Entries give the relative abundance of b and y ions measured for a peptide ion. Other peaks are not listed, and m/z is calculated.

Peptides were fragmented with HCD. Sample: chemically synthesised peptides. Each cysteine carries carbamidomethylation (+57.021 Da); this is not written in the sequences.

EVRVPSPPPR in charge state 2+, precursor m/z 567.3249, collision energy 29
175.119 17 y1
229.118 5 b2
369.224 3 y3
383.216 3 b7²⁺
385.219 11 b3
466.277 5 y4
502.804 100 y9²⁺
650.362 40 y6
668.373 13 b6
749.430 14 y7

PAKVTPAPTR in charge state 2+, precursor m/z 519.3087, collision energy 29
169.097 18 b2
297.192 33 b3
396.261 43 b4
435.264 41 y8²⁺
470.782 7 y9²⁺
497.308 25 b5
541.309 70 y5
642.357 100 y6
741.425 60 y7
869.520 19 y8
940.557 5 y9

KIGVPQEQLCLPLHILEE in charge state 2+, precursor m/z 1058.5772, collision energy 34
148.060 1 y1
242.186 10 b2
277.103 6 y2
299.208 9 b3
390.187 4 y3
398.276 88 b4
495.329 6 b5
503.271 3 y4
577.305 6 b10²⁺
623.388 5 b6
633.847 7 b11²⁺
640.330 36 y5
682.374 10 b12²⁺
682.866 5 y11²⁺
738.916 5 b13²⁺
752.430 9 b7
753.414 6 y6
807.445 100 b14²⁺
850.467 51 y7
859.943 16 y14²⁺
863.987 33 b15²⁺
880.489 6 b8
920.529 15 b16²⁺
963.551 11 y8
985.051 12 b17²⁺
993.573 10 b9
1123.582 9 y9
1153.603 10 b10
1236.666 6 y10
1266.688 29 b11
1363.740 2 b12
1364.724 3 y11
1476.824 10 b13
1493.767 2 y12